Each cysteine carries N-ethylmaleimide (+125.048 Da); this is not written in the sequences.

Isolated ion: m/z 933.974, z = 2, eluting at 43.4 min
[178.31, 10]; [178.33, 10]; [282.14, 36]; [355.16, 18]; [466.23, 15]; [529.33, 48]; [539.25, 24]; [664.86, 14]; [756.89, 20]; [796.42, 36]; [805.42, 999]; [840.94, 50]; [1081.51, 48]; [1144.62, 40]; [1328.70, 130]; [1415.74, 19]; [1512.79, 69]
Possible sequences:
1. N[Deamidated]AAPPSPSPTSTSAAPATIK - strong
PTMs: deamidation on N1
Molecular formula: C80H131N21O30
Calculated monoisotopic mass: 1865.9371 Da
Bond coverage: 7 of 19
Protein's organism: Rhodotorula toruloides
Neutral mass: 1865.933 Da
Assignments: PPS internal (282.14) | b4 (355.16) | PPSPS internal (466.23) | y5 (529.33) | b6 (539.25) | y14++ (664.86) | y16++ (756.89) | y17-H2O++ (796.42) | y17++ (805.42) | y18++ (840.94) | y12 (1144.62) | y14 (1328.70) | y15 (1415.74) | y16 (1512.79)

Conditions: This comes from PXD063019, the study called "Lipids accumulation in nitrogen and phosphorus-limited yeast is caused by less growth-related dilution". The study covers Yarrowia lipolytica and Rhodotorula toruloides. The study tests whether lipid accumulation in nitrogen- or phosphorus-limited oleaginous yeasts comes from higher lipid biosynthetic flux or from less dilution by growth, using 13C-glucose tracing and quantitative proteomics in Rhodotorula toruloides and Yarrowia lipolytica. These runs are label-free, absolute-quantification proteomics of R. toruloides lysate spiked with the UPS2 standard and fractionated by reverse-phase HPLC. Sample details: strain: IFO0880; material: cells; method: label-free data-dependent acquisition, Orbitrap Fusion Lumos. The protease here was trypsin. Fragmentation technique: HCD.